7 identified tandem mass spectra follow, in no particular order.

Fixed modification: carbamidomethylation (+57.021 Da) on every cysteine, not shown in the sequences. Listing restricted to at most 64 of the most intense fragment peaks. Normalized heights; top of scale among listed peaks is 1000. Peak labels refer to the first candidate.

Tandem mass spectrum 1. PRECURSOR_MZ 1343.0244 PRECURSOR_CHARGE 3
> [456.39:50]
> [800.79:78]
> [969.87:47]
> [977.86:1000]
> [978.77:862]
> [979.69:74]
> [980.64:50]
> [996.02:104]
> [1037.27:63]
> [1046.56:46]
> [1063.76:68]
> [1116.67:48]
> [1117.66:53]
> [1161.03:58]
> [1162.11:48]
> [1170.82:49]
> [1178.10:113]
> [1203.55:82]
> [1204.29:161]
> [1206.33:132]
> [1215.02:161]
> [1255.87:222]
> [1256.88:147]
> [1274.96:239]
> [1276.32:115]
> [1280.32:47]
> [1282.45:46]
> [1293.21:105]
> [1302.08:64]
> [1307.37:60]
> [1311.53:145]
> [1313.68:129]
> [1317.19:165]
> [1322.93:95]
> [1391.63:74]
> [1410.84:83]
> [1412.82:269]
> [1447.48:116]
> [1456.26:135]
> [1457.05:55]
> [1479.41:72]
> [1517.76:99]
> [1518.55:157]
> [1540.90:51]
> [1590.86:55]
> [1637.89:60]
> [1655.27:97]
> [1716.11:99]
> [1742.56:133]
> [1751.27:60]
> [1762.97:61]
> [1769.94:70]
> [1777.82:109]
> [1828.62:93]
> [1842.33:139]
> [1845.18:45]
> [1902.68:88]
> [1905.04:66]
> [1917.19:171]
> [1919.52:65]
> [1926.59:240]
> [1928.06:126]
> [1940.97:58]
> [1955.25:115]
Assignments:
ion	m/z
y_10	1116.67
y_11	1203.55
y_14	1517.76
y_18	1955.25
y_18^2+	977.86
y_22^2+	1170.82
y_28^2+	1479.41
y_36^2+	1919.52
y_36^3+	1280.32
b_17	1902.68
b_19^2+	1037.27
b_22^2+	1206.33
b_23^2+	1255.87
b_27^2+	1456.26
b_33^2+	1777.82
b_34^2+	1842.33
y_4-18	456.39
b_27-18^2+	1447.48
b_26^2+ or y_13-18	1412.82
Sequences that fit:
  (ac)-M(ox)M(ox)PTPVILLKEGTDSSQGIPQLVSNISACQVIAEAVR (confidence 0.90)
Bond coverage: 11 of 36; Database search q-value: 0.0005; Species: Mus musculus

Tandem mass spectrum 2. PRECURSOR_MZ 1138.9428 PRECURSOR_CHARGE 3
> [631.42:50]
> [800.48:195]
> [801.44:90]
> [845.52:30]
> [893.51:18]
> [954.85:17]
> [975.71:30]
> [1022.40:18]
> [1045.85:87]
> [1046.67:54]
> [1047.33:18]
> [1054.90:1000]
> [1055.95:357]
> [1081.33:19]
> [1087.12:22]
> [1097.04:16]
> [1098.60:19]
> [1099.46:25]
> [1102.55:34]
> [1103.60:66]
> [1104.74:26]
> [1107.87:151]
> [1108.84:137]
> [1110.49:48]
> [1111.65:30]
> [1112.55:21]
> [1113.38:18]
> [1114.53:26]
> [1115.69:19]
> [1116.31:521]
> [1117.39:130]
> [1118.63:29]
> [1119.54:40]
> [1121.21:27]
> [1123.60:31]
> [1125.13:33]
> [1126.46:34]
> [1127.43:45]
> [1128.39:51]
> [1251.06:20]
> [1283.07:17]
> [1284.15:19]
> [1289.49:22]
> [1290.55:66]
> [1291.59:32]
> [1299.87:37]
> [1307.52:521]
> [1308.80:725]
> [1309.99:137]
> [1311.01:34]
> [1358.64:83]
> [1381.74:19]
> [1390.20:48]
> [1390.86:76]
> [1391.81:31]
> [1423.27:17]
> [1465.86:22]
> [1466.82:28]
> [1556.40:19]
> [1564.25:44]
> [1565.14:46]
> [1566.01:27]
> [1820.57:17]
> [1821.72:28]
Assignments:
ion	m/z
y_10	1099.46
y_14	1465.86
y_19^2+	1054.90
b_12	1307.52
b_17^2+	975.71
b_25^2+	1358.64
b_29^2+	1564.25
y_19-18^2+	1045.85
b_12-17	1290.55
y_7 or b_7	800.48
b_12-17 isotope	1291.59
Sequences that fit:
  NVREATESFASDPILYRPVAVALDTKGPEIR (confidence 0.90)
Bond coverage: 5 of 30; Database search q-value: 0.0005; Species: Mus musculus

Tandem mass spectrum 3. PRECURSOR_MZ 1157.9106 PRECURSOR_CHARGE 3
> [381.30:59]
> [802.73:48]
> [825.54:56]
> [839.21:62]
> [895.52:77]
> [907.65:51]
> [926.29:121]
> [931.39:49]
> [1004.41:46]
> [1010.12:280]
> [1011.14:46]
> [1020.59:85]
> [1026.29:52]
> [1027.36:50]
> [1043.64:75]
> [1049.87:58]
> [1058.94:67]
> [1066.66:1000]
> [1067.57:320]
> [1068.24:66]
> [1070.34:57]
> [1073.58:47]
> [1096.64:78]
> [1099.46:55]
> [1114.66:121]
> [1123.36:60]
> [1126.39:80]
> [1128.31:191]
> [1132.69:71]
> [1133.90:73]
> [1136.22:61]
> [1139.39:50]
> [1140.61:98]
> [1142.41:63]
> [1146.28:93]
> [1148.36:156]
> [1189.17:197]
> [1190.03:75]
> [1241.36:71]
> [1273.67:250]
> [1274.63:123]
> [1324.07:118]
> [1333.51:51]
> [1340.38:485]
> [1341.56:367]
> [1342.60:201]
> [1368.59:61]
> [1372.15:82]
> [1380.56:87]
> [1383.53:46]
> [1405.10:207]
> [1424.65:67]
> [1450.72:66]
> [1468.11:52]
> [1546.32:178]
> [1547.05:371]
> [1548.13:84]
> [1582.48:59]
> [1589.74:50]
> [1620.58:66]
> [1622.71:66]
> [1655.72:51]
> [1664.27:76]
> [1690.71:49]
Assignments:
ion	m/z
y_3	381.30
y_8	825.54
y_9	926.29
y_11	1096.64
y_13	1340.38
y_21^2+	1070.34
y_30^3+	1043.64
b_12	1333.51
b_19^2+	1010.12
b_20^2+	1066.66
b_24^2+	1273.67
b_25^2+	1324.07
b_27^2+	1424.65
b_28^2+	1468.11
b_30^2+	1546.32
y_13 isotope	1341.56
Sequences that fit:
  DVESDSAKQFLLAAEAIDDIPFGITSNSGVFSK (confidence 0.90)
Bond coverage: 10 of 32; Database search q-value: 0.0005; Species: Mus musculus

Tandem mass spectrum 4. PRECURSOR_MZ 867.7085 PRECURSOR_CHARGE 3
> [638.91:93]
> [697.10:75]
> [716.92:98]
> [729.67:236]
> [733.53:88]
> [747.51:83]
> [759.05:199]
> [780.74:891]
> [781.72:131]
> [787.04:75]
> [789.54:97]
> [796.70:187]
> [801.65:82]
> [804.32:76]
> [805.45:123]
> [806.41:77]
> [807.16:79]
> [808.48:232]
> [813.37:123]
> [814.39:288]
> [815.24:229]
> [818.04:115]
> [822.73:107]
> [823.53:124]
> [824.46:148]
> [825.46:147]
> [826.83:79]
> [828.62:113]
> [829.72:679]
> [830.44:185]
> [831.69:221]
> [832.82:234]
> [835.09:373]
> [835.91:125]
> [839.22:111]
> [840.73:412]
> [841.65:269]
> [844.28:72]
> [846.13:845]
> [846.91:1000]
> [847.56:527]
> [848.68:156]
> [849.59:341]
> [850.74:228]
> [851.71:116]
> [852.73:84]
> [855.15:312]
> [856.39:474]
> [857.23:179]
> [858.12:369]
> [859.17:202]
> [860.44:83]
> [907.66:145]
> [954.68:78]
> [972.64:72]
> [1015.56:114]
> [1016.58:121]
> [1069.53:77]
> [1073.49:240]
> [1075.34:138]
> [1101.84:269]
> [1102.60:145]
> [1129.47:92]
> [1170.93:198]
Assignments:
ion	m/z
y_7	747.51
y_8	860.44
y_11	1129.47
y_12^2+	638.91
y_16^2+	907.66
y_18^2+	1015.56
y_20^2+	1101.84
y_21^3+	780.74
y_22^3+	829.72
Sequences that fit:
  DM(ox)HGDSEYNIM(ox)FGPDICGPGTKK (confidence 0.90)
Bond coverage: 9 of 22; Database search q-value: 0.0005; Species: Mus musculus

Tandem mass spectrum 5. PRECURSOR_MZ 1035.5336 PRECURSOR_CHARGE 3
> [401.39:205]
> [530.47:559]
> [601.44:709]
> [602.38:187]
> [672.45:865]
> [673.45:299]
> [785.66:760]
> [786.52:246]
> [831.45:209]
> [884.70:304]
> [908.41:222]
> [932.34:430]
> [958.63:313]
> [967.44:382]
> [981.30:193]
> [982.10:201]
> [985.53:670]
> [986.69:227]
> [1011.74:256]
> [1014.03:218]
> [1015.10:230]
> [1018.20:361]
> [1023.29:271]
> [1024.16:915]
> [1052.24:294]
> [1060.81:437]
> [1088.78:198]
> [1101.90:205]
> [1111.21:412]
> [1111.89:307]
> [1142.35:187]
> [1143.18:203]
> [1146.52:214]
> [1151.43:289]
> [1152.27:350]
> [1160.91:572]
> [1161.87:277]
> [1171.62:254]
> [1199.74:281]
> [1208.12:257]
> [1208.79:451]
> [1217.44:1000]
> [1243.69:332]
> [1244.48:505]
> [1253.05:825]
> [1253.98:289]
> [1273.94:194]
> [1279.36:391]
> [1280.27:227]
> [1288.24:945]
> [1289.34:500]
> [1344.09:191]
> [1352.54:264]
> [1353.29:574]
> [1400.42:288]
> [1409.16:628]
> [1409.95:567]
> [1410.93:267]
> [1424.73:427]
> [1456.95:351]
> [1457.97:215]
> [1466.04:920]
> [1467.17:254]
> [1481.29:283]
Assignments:
ion	m/z
y_3	401.39
y_4	530.47
y_5	601.44
y_6	672.45
y_7	785.66
y_8	884.70
y_9	985.53
y_11	1171.62
b_18^2+	967.44
b_20^2+	1060.81
b_21^2+	1111.21
b_22^2+	1160.91
b_23^2+	1217.44
b_24^2+	1253.05
b_25^2+	1288.24
b_26^2+	1352.54
b_27^2+	1409.16
b_28^2+	1466.04
b_23-18^2+	1208.12
b_27-18^2+	1400.42
y_5 isotope	602.38
y_6 isotope	673.45
y_7 isotope	786.52
y_9 isotope	986.69
Sequences that fit:
  VLVDM(ox)SRVQDDEVGDGTTSVTVLAAELLR (confidence 0.90)
Bond coverage: 10 of 28; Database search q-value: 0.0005; Species: Mus musculus

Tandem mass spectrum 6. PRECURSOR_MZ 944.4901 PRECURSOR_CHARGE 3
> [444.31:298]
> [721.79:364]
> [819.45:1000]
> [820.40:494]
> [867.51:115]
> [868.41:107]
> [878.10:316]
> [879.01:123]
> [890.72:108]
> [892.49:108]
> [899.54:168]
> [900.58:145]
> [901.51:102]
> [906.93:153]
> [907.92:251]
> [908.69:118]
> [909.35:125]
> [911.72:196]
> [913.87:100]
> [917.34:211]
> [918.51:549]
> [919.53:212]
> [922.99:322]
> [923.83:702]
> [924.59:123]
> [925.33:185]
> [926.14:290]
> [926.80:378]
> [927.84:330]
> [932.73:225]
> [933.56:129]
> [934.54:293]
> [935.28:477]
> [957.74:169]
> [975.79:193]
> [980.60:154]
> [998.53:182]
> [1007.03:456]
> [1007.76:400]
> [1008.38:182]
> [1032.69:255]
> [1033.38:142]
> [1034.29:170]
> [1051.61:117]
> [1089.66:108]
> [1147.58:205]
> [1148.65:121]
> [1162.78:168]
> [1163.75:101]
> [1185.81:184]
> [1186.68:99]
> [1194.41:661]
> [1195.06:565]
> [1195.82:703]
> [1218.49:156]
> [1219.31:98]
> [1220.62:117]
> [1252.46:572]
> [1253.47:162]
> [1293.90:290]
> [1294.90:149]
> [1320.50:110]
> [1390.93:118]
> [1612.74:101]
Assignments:
ion	m/z
y_7	819.45
y_8	918.51
y_9	1033.38
y_10	1147.58
y_11	1218.49
y_17^2+	926.80
y_19^2+	1032.69
y_22^2+	1194.41
y_23^2+	1252.46
y_24^3+	878.10
y_25^3+	906.93
b_4	444.31
b_8	867.51
b_9	980.60
b_10	1051.61
b_13^2+	721.79
b_18^2+	957.74
b_19^2+	1007.03
b_24^2+	1293.90
y_22-18^2+	1185.81
b_11-17	1162.78
y_7 isotope	820.40
y_8 isotope	919.53
y_10 isotope	1148.65
b_11-17 isotope	1163.75
y_11 isotope	1219.31
Sequences that fit:
  LSKDPNIVIAKM(ox)DATANDVPSPYEVK (confidence 0.99)
Bond coverage: 15 of 25; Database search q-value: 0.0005; Species: Mus musculus

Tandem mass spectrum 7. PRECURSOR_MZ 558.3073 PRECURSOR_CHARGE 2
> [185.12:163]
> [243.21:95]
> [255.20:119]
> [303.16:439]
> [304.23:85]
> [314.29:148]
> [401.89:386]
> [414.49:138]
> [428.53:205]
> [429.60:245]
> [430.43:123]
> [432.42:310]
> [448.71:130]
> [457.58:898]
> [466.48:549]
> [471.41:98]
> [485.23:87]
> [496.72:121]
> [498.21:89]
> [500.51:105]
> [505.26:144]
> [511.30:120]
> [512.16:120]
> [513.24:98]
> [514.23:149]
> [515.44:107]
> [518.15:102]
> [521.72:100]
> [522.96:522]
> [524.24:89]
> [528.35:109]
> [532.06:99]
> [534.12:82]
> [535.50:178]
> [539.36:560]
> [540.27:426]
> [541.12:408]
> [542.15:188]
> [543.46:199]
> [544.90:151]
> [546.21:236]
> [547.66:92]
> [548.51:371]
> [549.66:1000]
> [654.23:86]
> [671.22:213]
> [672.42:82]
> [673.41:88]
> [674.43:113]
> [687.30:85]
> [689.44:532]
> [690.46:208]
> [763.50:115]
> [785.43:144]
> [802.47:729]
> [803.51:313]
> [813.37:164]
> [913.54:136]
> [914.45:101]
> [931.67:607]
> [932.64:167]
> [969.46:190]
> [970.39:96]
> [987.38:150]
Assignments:
ion	m/z
y_2	303.16
y_3	432.42
y_5	689.44
y_6	802.47
y_6^2+	401.89
y_7	931.67
y_7^2+	466.48
y_8^2+	522.96
b_2	185.12
b_3	314.29
b_7	813.37
b_8	969.46
y_7-18	913.54
y_6-17 or a_7	785.43
p-18^2+	549.66
y_5 isotope	690.46
y_6 isotope	803.51
y_7-18 isotope	914.45
y_7 isotope	932.64
b_8 isotope	970.39
Sequences that fit:
  ALELEQERK (confidence 0.95)
Bond coverage: 7 of 8; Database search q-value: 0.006; Species: Mus musculus

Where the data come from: The analysed material came from Mus musculus. Enzymatic digestion was performed using trypsin. These spectra were measured on LTQ Orbitrap. Fragment m/z values are accurate only to about 0.5.